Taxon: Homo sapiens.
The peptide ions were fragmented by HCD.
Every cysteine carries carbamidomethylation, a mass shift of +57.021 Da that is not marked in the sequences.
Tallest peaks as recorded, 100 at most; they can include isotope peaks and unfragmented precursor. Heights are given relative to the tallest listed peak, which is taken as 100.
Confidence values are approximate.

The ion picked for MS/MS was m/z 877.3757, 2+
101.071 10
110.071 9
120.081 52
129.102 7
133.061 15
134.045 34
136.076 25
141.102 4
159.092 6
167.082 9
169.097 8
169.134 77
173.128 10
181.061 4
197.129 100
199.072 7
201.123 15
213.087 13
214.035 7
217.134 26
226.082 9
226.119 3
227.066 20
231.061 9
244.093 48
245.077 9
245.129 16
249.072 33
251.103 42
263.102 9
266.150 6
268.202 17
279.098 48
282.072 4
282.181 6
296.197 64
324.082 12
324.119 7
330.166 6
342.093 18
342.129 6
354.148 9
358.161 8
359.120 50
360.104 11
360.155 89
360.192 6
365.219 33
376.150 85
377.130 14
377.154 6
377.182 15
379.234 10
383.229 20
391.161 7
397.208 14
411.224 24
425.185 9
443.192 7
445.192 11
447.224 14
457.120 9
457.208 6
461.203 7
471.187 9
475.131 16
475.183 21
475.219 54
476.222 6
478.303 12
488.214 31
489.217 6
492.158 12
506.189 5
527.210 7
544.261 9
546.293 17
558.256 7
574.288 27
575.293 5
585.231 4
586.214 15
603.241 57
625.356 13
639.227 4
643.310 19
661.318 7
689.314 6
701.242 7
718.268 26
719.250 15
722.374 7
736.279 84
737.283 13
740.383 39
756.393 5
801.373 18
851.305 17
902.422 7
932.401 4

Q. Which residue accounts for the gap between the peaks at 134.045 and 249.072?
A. The difference is 115.027, which corresponds to aspartate (D), residue mass 115.027.

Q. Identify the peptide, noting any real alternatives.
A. N[Deamidated]YPVVSIEDPFDQDD, probability 0.99

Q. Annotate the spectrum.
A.
ion	m/z
imm Q	101.071
imm F	120.081
y1	134.045
imm Y	136.076
y2-H2O	231.061
y2	249.072
a2	251.103
b2	279.098
int PVV	296.197
int EDP-H2O	324.119
int SIE	330.166
int EDP	342.129
int IED	358.161
b3-NH3	359.120
y3-NH3	360.104
int DPF	360.155
int YPV	360.192
b3	376.150
y3	377.130
b3 iso1	377.154
int PVVS	383.229
int FDQ	391.161
int SIED	445.192
a4	447.224
b4-H2O	457.208
y4-NH3	475.131
int DPFD	475.183
b4	475.219
b4 iso1	476.222
int PFDQ	488.214
int PFDQ iso1	489.217
y4	492.158
int FDQD	506.189
a5	546.293
b5	574.288
b5 iso1	575.293
int PFDQD	603.241
int PVVSIE	625.356
y5	639.227
b6-H2O	643.310
b6	661.318
y6-H2O	718.268
y6-NH3	719.250
y6	736.279
y6 iso1	737.283
b7-H2O	756.393
y7	851.305

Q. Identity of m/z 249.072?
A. Ion y2 is the peak at m/z 249.072: the last 2 residues (DD), charge 1+.

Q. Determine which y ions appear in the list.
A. y1, y2, y3, y4, y5, y6 and y7.